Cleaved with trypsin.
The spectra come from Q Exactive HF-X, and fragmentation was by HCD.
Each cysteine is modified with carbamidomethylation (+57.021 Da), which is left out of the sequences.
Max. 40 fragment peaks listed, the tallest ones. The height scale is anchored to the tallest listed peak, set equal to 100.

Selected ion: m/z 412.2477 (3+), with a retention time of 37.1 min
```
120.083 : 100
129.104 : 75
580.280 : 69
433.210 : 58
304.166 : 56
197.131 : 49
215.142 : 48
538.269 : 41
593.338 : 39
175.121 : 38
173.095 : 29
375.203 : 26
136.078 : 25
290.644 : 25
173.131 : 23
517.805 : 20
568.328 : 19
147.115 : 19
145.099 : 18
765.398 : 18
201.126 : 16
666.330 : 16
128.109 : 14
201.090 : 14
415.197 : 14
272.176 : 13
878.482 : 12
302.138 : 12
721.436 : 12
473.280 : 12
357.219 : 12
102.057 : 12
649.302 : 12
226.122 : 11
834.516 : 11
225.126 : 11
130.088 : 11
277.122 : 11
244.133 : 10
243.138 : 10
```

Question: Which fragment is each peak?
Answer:
- 120.08: F immonium
- 129.10: y1-H2O
- 593.34: y5
- 173.13: a2
- 517.81: y9(2+)
- 568.33: y10(2+)
- 147.12: y1
- 201.13: b2
- 302.14: int(TAE)
- 721.44: y6
- 473.28: y8-H2O(2+)
- 102.06: E immonium
- 834.52: y7
- 130.09: y1-NH3

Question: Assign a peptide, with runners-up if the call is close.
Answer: VTAELKPTFTK - 0.90
Probably mixed in: LDKLVQYAER, 3+, precursor 412.24. Ions: y1 175.12, y2 304.17, b3 357.22, y3 375.20, y4 538.27, y5 666.33, y6 765.40, y7 878.48